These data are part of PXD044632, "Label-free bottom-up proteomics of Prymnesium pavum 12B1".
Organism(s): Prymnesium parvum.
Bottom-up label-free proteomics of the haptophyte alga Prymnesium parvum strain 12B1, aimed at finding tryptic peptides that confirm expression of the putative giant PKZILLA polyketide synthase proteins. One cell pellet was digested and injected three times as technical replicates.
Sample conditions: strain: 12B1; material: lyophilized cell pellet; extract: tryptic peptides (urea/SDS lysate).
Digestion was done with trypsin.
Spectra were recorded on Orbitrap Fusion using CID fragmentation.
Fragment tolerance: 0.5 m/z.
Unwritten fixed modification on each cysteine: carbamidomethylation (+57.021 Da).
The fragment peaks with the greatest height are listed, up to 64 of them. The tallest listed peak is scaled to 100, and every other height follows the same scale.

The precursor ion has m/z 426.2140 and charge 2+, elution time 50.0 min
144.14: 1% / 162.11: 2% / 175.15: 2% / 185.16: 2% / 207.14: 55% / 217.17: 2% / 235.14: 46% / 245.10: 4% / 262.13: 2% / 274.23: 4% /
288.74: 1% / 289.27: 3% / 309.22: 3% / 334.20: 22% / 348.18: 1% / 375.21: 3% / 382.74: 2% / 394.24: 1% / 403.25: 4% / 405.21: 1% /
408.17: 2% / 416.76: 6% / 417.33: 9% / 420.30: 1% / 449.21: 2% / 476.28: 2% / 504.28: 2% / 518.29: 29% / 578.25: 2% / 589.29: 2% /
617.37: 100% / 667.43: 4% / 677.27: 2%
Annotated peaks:
y1	175.15
a2	207.14
b2	235.14
y2	274.23
y5++	309.22
b3	334.20
y3	403.25
precursor-H2O++	417.33
y4	518.29
y5	617.37
Peptide call: SFVDEVR
Reliability: 99%
Lower-ranked matches: none found
Formula: C37H58N10O13
Calculated monoisotopic mass: 850.4185 Da
From protein: V-type proton ATPase subunit a (AB1Y20_021583, A0AB34JLY0)
Location: 50-56
Organism: Prymnesium parvum